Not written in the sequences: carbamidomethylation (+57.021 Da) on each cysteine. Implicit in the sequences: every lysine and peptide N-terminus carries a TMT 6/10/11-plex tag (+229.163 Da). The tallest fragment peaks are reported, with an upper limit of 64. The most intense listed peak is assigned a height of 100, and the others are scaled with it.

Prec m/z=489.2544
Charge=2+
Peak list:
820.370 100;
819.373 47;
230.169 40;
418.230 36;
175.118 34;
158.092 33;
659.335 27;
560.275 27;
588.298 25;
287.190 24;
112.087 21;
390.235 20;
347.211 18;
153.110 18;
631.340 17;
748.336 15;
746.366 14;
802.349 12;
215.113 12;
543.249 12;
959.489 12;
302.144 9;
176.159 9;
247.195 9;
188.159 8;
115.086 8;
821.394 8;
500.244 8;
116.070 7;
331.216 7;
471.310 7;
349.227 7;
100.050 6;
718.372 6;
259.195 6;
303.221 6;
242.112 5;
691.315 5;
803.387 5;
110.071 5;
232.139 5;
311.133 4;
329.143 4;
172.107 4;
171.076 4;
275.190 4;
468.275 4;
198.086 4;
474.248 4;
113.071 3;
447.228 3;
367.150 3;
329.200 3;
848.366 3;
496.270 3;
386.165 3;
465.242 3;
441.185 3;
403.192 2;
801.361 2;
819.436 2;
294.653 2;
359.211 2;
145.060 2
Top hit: GMP(ox)GASGR [99%]
Modifications: oxidation on P3
Monoisotopic mass: 976.4963 Da
Matched intensity: 51%
From protein: Uncharacterized protein (NEMVEDRAFT_v1g204742, A7S046)
Location: 703-710
Taxon: Nematostella vectensis
Observed mass: 976.494 Da
Fragment matches:
112.087 → imm. R-NH3
158.092 → y1-NH3
175.118 → y1
215.113 → y2-NH3
230.169 → intact tag
232.139 → y2
242.112 → int P(ox)GA
259.195 → a1
287.190 → b1
302.144 → y3-NH3
329.143 → int P(ox)GAS
386.165 → int P(ox)GASG
390.235 → a2
418.230 → b2
447.228 → y5
543.249 → y6-NH3
560.275 → y6
588.298 → b4
631.340 → a5
659.335 → b5
691.315 → y7
718.372 → a6
746.366 → b6
803.387 → b7

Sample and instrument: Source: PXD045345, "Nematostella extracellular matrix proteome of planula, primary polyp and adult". The sample under study is from Nematostella vectensis. The sample was digested using trypsin. MS/MS acquired on Q Exactive.